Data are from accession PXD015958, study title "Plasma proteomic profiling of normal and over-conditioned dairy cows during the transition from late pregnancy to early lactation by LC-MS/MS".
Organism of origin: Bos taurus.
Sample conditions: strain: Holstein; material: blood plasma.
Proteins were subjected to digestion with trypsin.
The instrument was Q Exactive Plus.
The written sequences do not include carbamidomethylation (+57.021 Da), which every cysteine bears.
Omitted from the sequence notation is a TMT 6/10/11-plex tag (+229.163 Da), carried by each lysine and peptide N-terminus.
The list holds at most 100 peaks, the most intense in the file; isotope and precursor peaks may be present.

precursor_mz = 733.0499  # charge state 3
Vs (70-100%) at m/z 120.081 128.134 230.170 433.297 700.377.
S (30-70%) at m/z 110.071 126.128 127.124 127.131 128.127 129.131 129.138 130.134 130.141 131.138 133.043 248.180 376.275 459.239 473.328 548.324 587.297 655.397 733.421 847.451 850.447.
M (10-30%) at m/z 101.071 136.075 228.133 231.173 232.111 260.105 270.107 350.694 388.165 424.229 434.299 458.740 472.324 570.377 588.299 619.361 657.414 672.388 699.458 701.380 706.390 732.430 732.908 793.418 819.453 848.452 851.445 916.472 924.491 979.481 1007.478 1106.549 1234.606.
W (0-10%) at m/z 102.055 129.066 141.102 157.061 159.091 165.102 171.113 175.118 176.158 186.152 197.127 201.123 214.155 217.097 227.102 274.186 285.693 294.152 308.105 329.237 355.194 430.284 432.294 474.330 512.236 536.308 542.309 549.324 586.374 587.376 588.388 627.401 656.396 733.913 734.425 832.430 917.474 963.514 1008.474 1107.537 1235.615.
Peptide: GGDQLFCVQIGSSAN[Deamidated]GK, confident, 99%
Modifications: deamidation on N15
Error: +1.3 ppm
Matched intensity: 69%
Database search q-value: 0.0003
Organism: Bos taurus
Measured neutral mass: 2196.128 Da
Order not fixed by the main ion series: G1-D3
Matched peaks:
m/z 376.275: y1 +K
m/z 433.297: y2 +G
m/z 548.324: y3 +N[Deamidated]
m/z 619.361: y4 +A
m/z 706.390: y5 +S
m/z 793.418: y6 +S
m/z 850.447: y7 +G
m/z 459.239: b3 +GGD
m/z 587.297: b4 +Q
m/z 700.377: b5 +L
m/z 847.451: b6 +F
m/z 1007.478: b7 +C
m/z 1106.549: b8 +V
m/z 1234.606: b9 +Q
m/z 832.430: y7-H2O
m/z 672.388: a5
m/z 819.453: a6
m/z 979.481: a7
m/z 171.113: IG internal
m/z 228.133: VQ internal
m/z 232.111: CV-CO internal
m/z 260.105: CV internal
m/z 308.105: FC internal
m/z 388.165: CVQ internal
m/z 101.071: imm Q
m/z 120.081: imm F
m/z 133.043: imm C(cam)
m/z 230.170: cleaved tag
m/z 126.128: reporter ion
m/z 127.124: reporter ion
m/z 127.131: reporter ion
m/z 128.127: reporter ion
m/z 128.134: reporter ion
m/z 129.131: reporter ion
m/z 129.138: reporter ion
m/z 130.134: reporter ion
m/z 130.141: reporter ion
m/z 131.138: reporter ion
m/z 231.173: cleaved tag isotope
m/z 434.299: y2 isotope
m/z 549.324: y3 isotope
m/z 588.299: b4 isotope
m/z 701.380: b5 isotope
m/z 848.452: b6 isotope
m/z 851.445: y7 isotope
m/z 1008.474: b7 isotope
m/z 1235.615: b9 isotope